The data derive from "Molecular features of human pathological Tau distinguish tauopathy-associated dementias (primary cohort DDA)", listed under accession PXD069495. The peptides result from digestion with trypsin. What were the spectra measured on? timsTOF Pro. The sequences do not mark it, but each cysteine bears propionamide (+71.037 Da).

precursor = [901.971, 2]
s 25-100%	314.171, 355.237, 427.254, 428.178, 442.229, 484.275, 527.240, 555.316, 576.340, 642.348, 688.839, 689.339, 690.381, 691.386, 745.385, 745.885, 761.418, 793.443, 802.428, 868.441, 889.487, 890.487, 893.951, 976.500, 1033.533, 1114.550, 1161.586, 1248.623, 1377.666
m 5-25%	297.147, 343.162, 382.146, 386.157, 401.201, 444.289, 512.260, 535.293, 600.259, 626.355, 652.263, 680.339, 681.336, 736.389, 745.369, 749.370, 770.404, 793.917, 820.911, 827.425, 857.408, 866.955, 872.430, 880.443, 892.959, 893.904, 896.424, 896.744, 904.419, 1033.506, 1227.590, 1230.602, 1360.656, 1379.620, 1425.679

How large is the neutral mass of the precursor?
1801.927 Da, which is the difference m/z − 1.00728 multiplied by 2.

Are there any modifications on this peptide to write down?
None to report.

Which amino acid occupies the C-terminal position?
K (lysine).

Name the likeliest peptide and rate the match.
AELLQSQGSQAGGSQTLK, 99%

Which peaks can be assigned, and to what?
576.34 is y5; 690.38 is y7; 761.42 is y8; 889.49 is y9; 976.50 is y10; 1033.53 is y11; 1161.59 is y12; 1248.62 is y13; 688.84 is y14^2; 745.39 is y15^2; 314.17 is b3; 427.25 is b4; 555.32 is b5; 642.35 is b6; 770.40 is b7; 827.43 is b8; 1227.59 is b13; 1230.60 is y13-H2O; 680.34 is y14-NH3^2; 736.39 is y15-H2O^2; 1425.68 is b15-NH3; 892.96 is prec-H2O^2; 355.24 is int. LLQ; 484.28 is int. ELLQ; 689.34 is y14^2 13C; 745.89 is y15^2 13C

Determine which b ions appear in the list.
b3, b4, b5, b6, b7, b8 and b13.

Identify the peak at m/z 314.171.
That peak, m/z 314.171, is b3: the first 3 residues (AEL), charge 1+.

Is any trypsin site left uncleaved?
The peptide contains none.